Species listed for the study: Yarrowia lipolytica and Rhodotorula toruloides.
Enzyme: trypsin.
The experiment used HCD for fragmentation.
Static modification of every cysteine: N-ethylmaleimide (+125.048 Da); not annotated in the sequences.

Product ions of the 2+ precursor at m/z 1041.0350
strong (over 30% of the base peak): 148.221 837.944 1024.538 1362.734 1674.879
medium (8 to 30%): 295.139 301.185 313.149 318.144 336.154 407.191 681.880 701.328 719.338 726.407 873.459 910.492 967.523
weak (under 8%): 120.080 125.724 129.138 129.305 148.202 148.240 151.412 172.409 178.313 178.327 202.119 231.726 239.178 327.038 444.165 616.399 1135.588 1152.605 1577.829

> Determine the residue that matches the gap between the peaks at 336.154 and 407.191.
Spacing 71.037 -> alanine (A), residue mass 71.037.

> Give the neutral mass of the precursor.
2080.055 Da, calculated as (m/z − 1.00728) × 2.

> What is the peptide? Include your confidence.
STFAPSQPLQGGPSPSQLGPK (confidence 99%)

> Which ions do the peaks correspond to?
120.08  imm. F
295.14  PSQ-H2O internal
301.19  y3
313.15  PSQ internal
318.14  b3-H2O
336.15  b3
407.19  b4
681.88  y14 2+
701.33  b7-H2O
719.34  b7
726.41  y7
837.94  y17 2+
873.46  y18 2+
910.49  y9
967.52  y10
1024.54  y11
1135.59  y12-NH3
1152.61  y12
1362.73  y14
1577.83  y16
1674.88  y17

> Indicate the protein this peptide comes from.
Malic enzyme (AAT19DRAFT_12761, A0A2T0ACK8, Rhodotorula toruloides), residues 3 to 23 (shared; other genes: 2).

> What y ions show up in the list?
y3, y7, y9, y10, y11, y12, y14, y16, y17 and y18.

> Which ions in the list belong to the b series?
b3, b4 and b7.